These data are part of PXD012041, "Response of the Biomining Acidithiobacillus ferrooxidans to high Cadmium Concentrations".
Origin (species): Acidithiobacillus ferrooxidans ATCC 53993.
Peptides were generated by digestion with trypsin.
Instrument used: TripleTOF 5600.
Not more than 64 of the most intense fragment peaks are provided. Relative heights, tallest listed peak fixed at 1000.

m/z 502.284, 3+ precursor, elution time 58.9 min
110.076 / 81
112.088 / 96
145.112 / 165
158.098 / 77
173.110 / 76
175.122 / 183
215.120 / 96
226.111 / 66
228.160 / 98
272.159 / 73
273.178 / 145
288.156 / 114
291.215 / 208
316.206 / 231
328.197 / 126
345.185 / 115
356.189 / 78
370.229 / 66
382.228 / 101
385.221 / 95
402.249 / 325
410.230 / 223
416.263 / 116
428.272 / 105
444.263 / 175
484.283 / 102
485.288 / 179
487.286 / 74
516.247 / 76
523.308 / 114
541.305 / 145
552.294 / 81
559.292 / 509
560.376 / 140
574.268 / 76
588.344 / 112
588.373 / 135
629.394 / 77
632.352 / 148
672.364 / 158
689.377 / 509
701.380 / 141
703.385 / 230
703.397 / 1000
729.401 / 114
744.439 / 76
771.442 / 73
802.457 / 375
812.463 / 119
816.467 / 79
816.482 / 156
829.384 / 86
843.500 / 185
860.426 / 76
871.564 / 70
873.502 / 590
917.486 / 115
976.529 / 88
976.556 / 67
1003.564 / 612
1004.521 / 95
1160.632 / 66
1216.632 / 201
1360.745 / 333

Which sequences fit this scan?
[+144.1021]-GNK[+144.1021]DIGMVGLGR
Confidence in the match: 99%

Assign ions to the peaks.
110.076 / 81 unassigned
112.088 / 96 imm. R-17
145.112 / 165 unassigned
158.098 / 77 unassigned
173.110 / 76 unassigned
175.122 / 183 y1
215.120 / 96 unassigned
226.111 / 66 unassigned
228.160 / 98 unassigned
272.159 / 73 unassigned
273.178 / 145 unassigned
288.156 / 114 unassigned
291.215 / 208 unassigned
316.206 / 231 unassigned
328.197 / 126 y3-17
345.185 / 115 unassigned
356.189 / 78 unassigned
370.229 / 66 unassigned
382.228 / 101 unassigned
385.221 / 95 y4-17
402.249 / 325 y4
410.230 / 223 unassigned
416.263 / 116 unassigned
428.272 / 105 unassigned
444.263 / 175 unassigned
484.283 / 102 y5-17
485.288 / 179 unassigned
487.286 / 74 unassigned
516.247 / 76 unassigned
523.308 / 114 unassigned
541.305 / 145 unassigned
552.294 / 81 unassigned
559.292 / 509 unassigned
560.376 / 140 a3
574.268 / 76 unassigned
588.344 / 112 unassigned
588.373 / 135 b3
629.394 / 77 unassigned
632.352 / 148 y6
672.364 / 158 unassigned
689.377 / 509 y7
701.380 / 141 unassigned
703.385 / 230 unassigned
703.397 / 1000 b4
729.401 / 114 unassigned
744.439 / 76 unassigned
771.442 / 73 unassigned
802.457 / 375 y8
812.463 / 119 unassigned
816.467 / 79 unassigned
816.482 / 156 b5
829.384 / 86 unassigned
843.500 / 185 unassigned
860.426 / 76 unassigned
871.564 / 70 unassigned
873.502 / 590 b6
917.486 / 115 y9
976.529 / 88 unassigned
976.556 / 67 unassigned
1003.564 / 612 unassigned
1004.521 / 95 unassigned
1160.632 / 66 b9
1216.632 / 201 unassigned
1360.745 / 333 unassigned

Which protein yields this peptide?
Decarboxylating 6-phosphogluconate dehydrogenase (gnd, A0A2W1K026), residues 2 to 13.

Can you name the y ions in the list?
y1, y4, y6, y7, y8 and y9.